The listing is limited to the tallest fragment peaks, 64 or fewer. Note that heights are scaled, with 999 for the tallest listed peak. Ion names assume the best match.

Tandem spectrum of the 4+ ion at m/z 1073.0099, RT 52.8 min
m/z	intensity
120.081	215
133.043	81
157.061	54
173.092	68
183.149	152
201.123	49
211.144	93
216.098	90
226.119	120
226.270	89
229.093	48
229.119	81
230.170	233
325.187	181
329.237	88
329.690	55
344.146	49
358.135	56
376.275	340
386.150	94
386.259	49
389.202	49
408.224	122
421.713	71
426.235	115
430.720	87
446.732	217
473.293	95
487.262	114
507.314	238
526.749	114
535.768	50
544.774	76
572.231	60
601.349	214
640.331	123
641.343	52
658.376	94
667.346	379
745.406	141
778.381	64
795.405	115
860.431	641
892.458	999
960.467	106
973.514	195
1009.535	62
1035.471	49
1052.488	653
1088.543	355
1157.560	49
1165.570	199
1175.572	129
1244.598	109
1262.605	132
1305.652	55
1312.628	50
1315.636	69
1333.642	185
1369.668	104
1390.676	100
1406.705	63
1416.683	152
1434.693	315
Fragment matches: y1 +K(tmt) = 376.275, y2 +M = 507.314, y3 +C(cam) = 667.346, y4 +Q = 795.405, y5 +P = 892.458, y5^2 = 446.732, y6 +C(cam) = 1052.488, y6^2 = 526.749, y7 +I = 1165.570, y8 +F = 1312.628, y9 +G = 1369.668, b1 +(tmt)-V = 329.237, b2 +G = 386.259, b3 +S = 473.293, b4 +Q = 601.349, b5 +G = 658.376, b6 +S = 745.406, b7 +D = 860.431, b8 +L = 973.514, b9 +D = 1088.543, b10 +S = 1175.572, b11 +S = 1262.605, b12 +A = 1333.642, b13 +T = 1434.693, y4-NH3 = 778.381, y6-NH3 = 1035.471, b5-NH3 = 641.343, b10-H2O = 1157.560, b11-H2O = 1244.598, b12-H2O = 1315.636, b13-H2O = 1416.683, a12 = 1305.652, internal-AT = 173.092, internal-PI-CO = 183.149, internal-TV = 201.123, internal-PI = 211.144, internal-SQ = 216.098, internal-PQ = 226.119, internal-NN = 229.093, internal-DL = 229.119, internal-PIN = 325.187, internal-DLD = 344.146, internal-NNE = 358.135, internal-C(cam)PQ = 386.150, internal-TPIN = 426.235, internal-PINTVD = 640.331, Imm-F = 120.081, Imm-C(cam) = 133.043, intact tag = 230.170
Hits:
1. (tmt)-VGSQGSDLDSSATPINTVDVNNESSSEGFIC(cam)PQC(cam)MK(tmt) | 99%
Elemental formula: C171[13C]8H288N46[15N]2O67S3 | Theoretical neutral mass: 4287.9976 Da | Precursor mass error: +3.0 ppm | Explained intensity: 88% | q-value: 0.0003 | Measured neutral mass: 4288.010 Da | Order taken from the database: P14-E27

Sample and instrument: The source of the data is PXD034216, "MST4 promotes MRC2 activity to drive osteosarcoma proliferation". Sample organism: Homo sapiens. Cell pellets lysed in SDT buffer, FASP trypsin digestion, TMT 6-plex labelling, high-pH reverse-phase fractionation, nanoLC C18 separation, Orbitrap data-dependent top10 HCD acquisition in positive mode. Conditions of this sample: strain: SaOS-2; material: osteosarcoma cells; tmt mix: MST4 overexpression and empty vector control, three replicates each. Proteins were cut into peptides with trypsin. Recorded with HCD fragmentation (instrument: Orbitrap Fusion).